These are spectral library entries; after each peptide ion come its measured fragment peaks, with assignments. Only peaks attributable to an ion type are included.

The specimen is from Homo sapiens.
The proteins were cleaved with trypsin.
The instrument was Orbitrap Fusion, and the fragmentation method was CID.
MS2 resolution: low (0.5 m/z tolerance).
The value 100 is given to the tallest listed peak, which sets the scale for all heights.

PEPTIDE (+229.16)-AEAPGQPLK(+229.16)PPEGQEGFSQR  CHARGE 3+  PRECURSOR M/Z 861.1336
430.3 | 11 [b2]
501.3 | 12 [b3]
594.3 | 10 [y5]
616.3 | 14 [y11^2]
662.0 | 14 [y16^3]
676.0 | 100 [b9^2]
783.3 | 18 [b6]
784.4 | 4 [b6 isotope]
795.0 | 10 [y12^2]
828.5 | 8 [b12-H2O^2]
837.5 | 14 [b12^2]
900.0 | 22 [y14^2]
908.2 | 12 [y8]
993.3 | 6 [b8]
994.5 | 10 [b15^2]
1040.9 | 17 [y17^2]
1076.4 | 10 [y18^2]
1141.0 | 6 [y19^2]
1231.3 | 63 [y11]
1232.5 | 26 [y11 isotope]
1350.6 | 8 [b9]
Reliability: 0.99

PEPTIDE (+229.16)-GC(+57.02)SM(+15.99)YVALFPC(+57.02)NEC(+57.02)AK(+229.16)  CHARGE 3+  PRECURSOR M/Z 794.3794
681.3 | 7 [b4]
684.7 | 13 [y9^2]
736.3 | 8 [y4]
850.3 | 7 [y5]
943.2 | 9 [b6]
1014.3 | 30 [b7]
1015.3 | 22 [b7 isotope]
1090.2 | 7 [y7-NH3]
1107.3 | 100 [y7]
1127.2 | 25 [b8]
1128.2 | 21 [b8 isotope]
1254.3 | 8 [y8]
1255.3 | 7 [y8 isotope]
1274.4 | 36 [b9]
1275.4 | 34 [b9 isotope]
Reliability: 0.99

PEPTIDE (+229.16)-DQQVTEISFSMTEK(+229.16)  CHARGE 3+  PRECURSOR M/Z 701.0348
376.3 | 65 [y1]
505.4 | 59 [y2]
522.6 | 42 [b7^2]
557.0 | 53 [b8-H2O^2]
566.0 | 38 [b8^2]
606.4 | 64 [y3]
674.1 | 100 [b10-H2O^2]
683.2 | 84 [b10^2]
719.5 | 27 [y4-H2O]
737.4 | 26 [y4]
739.4 | 75 [b11-H2O^2]
748.6 | 22 [b11^2]
790.0 | 43 [b12-H2O^2]
799.3 | 44 [b12^2]
824.3 | 26 [y5]
854.5 | 92 [b13-H2O^2]
971.5 | 22 [y6]
Reliability: 0.99